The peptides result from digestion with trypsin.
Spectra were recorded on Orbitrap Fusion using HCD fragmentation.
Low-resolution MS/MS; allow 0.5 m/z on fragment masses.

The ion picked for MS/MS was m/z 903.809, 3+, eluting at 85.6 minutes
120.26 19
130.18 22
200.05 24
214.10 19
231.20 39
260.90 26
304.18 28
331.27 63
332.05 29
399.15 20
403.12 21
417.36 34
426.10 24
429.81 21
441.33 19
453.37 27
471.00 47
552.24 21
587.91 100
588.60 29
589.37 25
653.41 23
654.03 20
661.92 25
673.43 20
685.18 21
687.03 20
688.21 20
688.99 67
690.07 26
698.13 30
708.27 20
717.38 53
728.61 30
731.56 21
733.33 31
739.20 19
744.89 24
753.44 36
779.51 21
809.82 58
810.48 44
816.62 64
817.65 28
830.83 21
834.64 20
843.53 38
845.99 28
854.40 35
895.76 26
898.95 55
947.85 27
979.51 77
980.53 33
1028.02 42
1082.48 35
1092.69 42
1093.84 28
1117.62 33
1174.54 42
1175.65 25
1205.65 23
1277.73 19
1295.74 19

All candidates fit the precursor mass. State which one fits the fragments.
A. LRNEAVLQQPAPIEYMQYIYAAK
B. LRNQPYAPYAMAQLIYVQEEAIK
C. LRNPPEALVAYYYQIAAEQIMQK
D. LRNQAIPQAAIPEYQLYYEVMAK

B, sequence LRNQPYAPYAMAQLIYVQEEAIK. The number of matched b and y ions is 3 for A, 17 for B, 1 for C and 2 for D.

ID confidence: very strong
Assignments:
- 331.27: y3
- 717.38: y6
- 816.62: y7
- 979.51: y8
- 1092.69: y9
- 1205.65: y10
- 843.53: b7
- 471.00: b8(2+)
- 552.24: b9(2+)
- 1174.54: b10
- 587.91: b10(2+)
- 653.41: b11(2+)
- 688.99: b12(2+)
- 809.82: b14(2+)
- 947.85: b16(2+)
- 130.18: y1-NH3
- 817.65: y7 iso1
- 980.53: y8 iso1
- 1093.84: y9 iso1
- 1175.65: b10 iso1